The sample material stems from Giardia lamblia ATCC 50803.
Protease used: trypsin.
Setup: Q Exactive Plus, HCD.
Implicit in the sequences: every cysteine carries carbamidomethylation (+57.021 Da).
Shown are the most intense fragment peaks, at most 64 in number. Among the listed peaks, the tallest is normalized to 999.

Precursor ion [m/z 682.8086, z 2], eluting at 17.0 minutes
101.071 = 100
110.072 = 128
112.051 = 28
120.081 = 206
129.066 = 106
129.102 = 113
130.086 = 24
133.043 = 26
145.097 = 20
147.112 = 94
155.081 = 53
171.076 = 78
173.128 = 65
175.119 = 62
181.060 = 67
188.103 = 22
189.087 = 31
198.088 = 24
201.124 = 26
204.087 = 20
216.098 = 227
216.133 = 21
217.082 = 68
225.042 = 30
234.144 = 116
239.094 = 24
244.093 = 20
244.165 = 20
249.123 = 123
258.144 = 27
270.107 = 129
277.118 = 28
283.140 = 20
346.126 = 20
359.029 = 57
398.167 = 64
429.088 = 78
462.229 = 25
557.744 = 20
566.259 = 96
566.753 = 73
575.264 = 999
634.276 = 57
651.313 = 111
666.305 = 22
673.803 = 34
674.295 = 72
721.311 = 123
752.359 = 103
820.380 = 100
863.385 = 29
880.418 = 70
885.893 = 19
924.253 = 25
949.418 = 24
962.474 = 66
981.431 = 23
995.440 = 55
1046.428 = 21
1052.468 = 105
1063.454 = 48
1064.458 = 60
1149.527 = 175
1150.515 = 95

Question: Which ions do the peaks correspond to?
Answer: 147.112: y1; 234.144: y2; 651.313: y6; 752.359: y7; 880.418: y8; 995.440: y9; 1052.468: y10; 1149.527: y11; 575.264: y11++; 216.098: b2; 129.102: y1-H2O; 130.086: y1-NH3; 216.133: y2-H2O; 863.385: y8-NH3; 566.259: y11-H2O++; 566.753: y11-NH3++; 198.088: b2-H2O; 188.103: a2; 673.803: prec-H2O++; 674.295: prec-NH3++; 155.081: int(PG); 244.093: int(DQ); 270.107: int(PGD); 398.167: int(PGDQ); 101.071: imm Q; 133.043: imm C(cam)

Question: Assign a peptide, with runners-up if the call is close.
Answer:
1. TNPGDQTGTCVSK, probability 99%

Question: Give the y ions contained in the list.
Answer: y1, y2, y6, y7, y8, y9, y10 and y11.

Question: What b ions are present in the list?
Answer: b2.